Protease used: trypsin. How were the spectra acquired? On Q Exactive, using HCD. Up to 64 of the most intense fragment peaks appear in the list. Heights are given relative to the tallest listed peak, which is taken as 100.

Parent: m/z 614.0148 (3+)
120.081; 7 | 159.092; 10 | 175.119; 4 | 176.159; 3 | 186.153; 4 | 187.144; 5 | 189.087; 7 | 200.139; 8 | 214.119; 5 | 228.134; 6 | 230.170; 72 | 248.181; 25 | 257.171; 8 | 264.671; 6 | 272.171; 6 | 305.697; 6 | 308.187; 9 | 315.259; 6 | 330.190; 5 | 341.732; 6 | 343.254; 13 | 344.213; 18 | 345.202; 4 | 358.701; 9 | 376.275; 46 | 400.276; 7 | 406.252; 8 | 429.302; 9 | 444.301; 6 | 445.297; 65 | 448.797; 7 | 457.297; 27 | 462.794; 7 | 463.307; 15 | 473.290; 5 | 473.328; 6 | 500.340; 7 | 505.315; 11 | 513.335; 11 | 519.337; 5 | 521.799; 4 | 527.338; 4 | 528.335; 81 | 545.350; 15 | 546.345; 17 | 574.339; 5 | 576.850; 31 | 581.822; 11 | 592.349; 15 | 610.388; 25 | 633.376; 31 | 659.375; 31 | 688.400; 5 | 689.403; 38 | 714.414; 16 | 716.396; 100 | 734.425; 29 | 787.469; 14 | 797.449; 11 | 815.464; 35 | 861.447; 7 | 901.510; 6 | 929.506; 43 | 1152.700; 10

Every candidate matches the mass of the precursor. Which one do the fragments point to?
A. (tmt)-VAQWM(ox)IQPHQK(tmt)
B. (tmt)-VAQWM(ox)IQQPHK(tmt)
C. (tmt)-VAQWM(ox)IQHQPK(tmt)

B

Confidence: confident
Peak identities: imm. W 159.092 | intact tag 230.170 | y(2)++ 257.171 | y(3)++ 305.697 | y(1)+ 376.275 | b(2)+ 400.276 | a(3)+ 500.340 | y(2)+ 513.335 | b(3)+ 528.335 | y(3)+ 610.388 | b(4)+ 714.414 | b(5)-CH4SO+ 797.449 | b(5)+ 861.447